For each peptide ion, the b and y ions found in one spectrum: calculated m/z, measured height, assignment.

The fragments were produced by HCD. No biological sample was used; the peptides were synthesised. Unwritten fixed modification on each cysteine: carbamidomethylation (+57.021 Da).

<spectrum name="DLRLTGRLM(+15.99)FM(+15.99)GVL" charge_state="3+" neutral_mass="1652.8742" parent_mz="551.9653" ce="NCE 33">
<productMz>761.897 712.363 683.852 610.334 536.800 463.283 406.741 385.219 231.170 229.118 132.102</productMz>
<i>31 100 30 59 31 3 2 2 4 9 97</i>
<label>"b13 2+" "b12 2+" "b11 2+" "b10 2+" "b9 2+" "b8 2+" "b7 2+" "b3" "y2" "b2" "y1"</label>
</spectrum>

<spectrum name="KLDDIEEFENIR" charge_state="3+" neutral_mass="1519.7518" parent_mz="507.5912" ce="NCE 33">
<productMz>936.442 843.409 807.400 714.367 678.357 585.324 531.289 472.240 402.246 357.213 339.682 288.203 242.186 175.119</productMz>
<i>4 19 28 25 61 43 88 43 65 16 14 31 7 100</i>
<label>"y7" "b7" "y6" "b6" "y5" "b5" "y4" "b4" "y3" "b3" "y5 2+" "y2" "b2" "y1"</label>
</spectrum>

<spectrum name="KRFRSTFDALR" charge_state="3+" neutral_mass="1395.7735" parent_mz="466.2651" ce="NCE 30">
<productMz>809.415 722.383 621.336 611.838 556.796 555.296 519.778 474.267 462.264 359.240 311.171 294.690 288.203 285.203 175.119</productMz>
<i>7 6 22 37 20 37 100 27 2 52 3 11 4 3 46</i>
<label>"y7" "y6" "y5" "b10 2+" "y9 2+" "b9 2+" "b8 2+" "y4" "b7 2+" "y3" "y5 2+" "b4 2+" "y2" "b2" "y1"</label>
</spectrum>

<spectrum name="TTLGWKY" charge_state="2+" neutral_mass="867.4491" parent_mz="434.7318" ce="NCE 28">
<productMz>767.409 687.382 666.361 559.287 553.277 496.255 373.208 333.684 316.187 310.176 203.103 182.081</productMz>
<i>10 1 57 1 64 17 5 5 7 100 69 18</i>
<label>"y6" "b6" "y5" "b5" "y4" "y3" "b4" "y5 2+" "b3" "y2" "b2" "y1"</label>
</spectrum>

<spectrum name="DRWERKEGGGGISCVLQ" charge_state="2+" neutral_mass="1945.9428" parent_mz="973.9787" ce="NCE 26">
<productMz>1204.599 1000.496 947.461 916.465 900.944 871.453 844.402 743.358 587.257 272.135 260.160 147.076</productMz>
<i>4 8 8 100 53 4 13 4 13 4 6 10</i>
<label>"y12" "b7" "y10" "y16 2+" "b16 2+" "b6" "b15 2+" "b5" "b4" "b2" "y2" "y1"</label>
</spectrum>

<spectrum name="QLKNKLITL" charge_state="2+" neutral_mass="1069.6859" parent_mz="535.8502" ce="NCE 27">
<productMz>942.635 838.551 829.551 725.467 701.456 612.383 587.413 471.821 470.303 459.318 419.779 415.279 370.245 363.237 346.234 242.150 233.150 132.102</productMz>
<i>2 22 32 8 10 3 4 6 17 2 6 7 2 3 6 9 100 16</i>
<label>"y8" "b7" "y7" "b6" "y6" "b5" "y5" "y8 2+" "b8 2+" "y4" "b7 2+" "y7 2+" "b3" "b6 2+" "y3" "b2" "y2" "y1"</label>
</spectrum>

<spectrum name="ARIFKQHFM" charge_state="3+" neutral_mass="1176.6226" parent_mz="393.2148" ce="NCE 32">
<productMz>744.452 690.339 616.393 488.298 441.259 341.230 297.127 228.146 150.058</productMz>
<i>15 11 21 29 100 31 15 50 99</i>
<label>"b6" "y5" "b5" "b4" "b7 2+" "b3" "y2" "b2" "y1"</label>
</spectrum>

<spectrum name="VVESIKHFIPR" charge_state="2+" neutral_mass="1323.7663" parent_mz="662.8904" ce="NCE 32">
<productMz>1126.637 1053.609 997.594 940.525 910.562 797.478 669.383 613.356 563.822 532.324 499.301 415.219 399.243 385.256 335.195 328.187 272.172 199.144 175.119</productMz>
<i>58 10 31 7 15 64 100 34 33 39 25 19 12 19 9 10 38 51 47</i>
<label>"y9" "b9" "y8" "b8" "y7" "y6" "y5" "y10 2+" "y9 2+" "y4" "y8 2+" "b4" "y6 2+" "y3" "y5 2+" "b3" "y2" "b2" "y1"</label>
</spectrum>

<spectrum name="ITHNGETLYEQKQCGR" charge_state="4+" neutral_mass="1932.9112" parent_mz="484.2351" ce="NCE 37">
<productMz>1068.489 905.426 866.437 791.868 776.383 753.353 652.305 648.325 641.814 591.290 573.934 568.267 534.748 523.262 520.230 515.254 466.241 453.217 392.171 388.695 377.180 356.835 352.198 326.656 324.666 232.140 215.139 175.119</productMz>
<i>25 43 5 3 57 25 28 83 8 9 4 4 67 10 100 5 9 17 62 9 3 4 12 3 14 22 14 16</i>
<label>"y8" "y7" "b8" "y13 2+" "y6" "b7" "b6" "y5" "y10 2+" "y9 2+" "y14 3+" "b14 3+" "y8 2+" "b5" "y4" "b9 2+" "b4" "y7 2+" "y3" "y6 2+" "b7 2+" "y8 3+" "b3" "b6 2+" "y5 2+" "y2" "b2" "y1"</label>
</spectrum>

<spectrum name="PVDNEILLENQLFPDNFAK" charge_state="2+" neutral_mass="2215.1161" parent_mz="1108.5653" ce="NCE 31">
<productMz>1661.890 1548.806 1435.722 1322.638 1265.637 1193.595 1137.579 1079.552 1023.536 951.493 894.493 838.409 781.409 691.341 668.325 594.288 555.241 479.261 426.198 365.218 312.155 218.150 197.128 147.113</productMz>
<i>2 8 11 11 3 9 2 3 4 8 5 26 15 100 32 5 55 16 14 6 18 6 9 4</i>
<label>"y14" "y13" "y12" "y11" "b11" "y10" "b10" "y9" "b9" "y8" "b8" "y7" "b7" "y6" "b6" "y5" "b5" "y4" "b4" "y3" "b3" "y2" "b2" "y1"</label>
</spectrum>

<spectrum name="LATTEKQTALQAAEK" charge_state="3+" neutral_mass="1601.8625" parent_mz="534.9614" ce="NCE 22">
<productMz>1057.589 959.516 944.505 873.468 831.457 772.420 745.396 730.409 728.886 709.878 659.372 659.354 644.361 628.846 608.830 593.327 546.288 544.309 529.298 516.266 480.261 472.756 437.237 418.230 416.232 387.224 386.714 365.708 347.193 330.190 286.176 276.155 273.648 185.128 147.113</productMz>
<i>1 1 3 2 3 2 22 5 1 93 32 32 1 1 4 2 13 2 100 4 2 8 6 5 2 1 1 1 2 4 4 1 1 25 2</i>
<label>"b10" "y9" "b9" "b8" "y8" "b7" "y14 2+" "y7" "b14 2+" "y13 2+" "y6" "y12 2+" "b6" "b12 2+" "y11 2+" "b11 2+" "y5" "y10 2+" "b10 2+" "b5" "y9 2+" "b9 2+" "b8 2+" "y4" "y8 2+" "b4" "b7 2+" "y7 2+" "y3" "y6 2+" "b3" "y2" "y5 2+" "b2" "y1"</label>
</spectrum>